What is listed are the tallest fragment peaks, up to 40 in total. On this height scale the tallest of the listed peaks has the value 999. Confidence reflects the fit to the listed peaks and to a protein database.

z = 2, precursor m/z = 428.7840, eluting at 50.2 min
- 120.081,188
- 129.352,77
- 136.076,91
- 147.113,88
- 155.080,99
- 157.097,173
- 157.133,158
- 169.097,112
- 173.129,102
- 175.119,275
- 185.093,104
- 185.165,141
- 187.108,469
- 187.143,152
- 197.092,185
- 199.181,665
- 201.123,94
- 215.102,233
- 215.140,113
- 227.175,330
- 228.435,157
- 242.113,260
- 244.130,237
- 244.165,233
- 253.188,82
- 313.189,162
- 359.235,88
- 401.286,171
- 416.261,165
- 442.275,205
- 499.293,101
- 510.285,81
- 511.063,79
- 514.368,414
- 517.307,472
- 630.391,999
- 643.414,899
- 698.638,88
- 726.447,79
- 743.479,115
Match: LLLTGAIR (prob. 0.99)
Elemental formula: C39H73N11O10
Precursor error: -0.9 ppm
Share of listed intensity explained: 37%
Order not shown by the fragments: A6-I7
Peak identities:
630.391  y6
199.181  a2
517.307  y5
227.175  b2
175.119  y1
416.261  y4
743.479  y7
499.293  y5-H2O
359.235  y3
726.447  y7-NH3

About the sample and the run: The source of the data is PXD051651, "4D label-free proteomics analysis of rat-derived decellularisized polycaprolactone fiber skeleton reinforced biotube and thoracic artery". This one is from Rattus norvegicus. Recorded for this sample: material: decellularized polycaprolactone fiber reinforced biotube. Enzymatic digestion was performed using trypsin. Instrument: Orbitrap Fusion; fragmentation: HCD.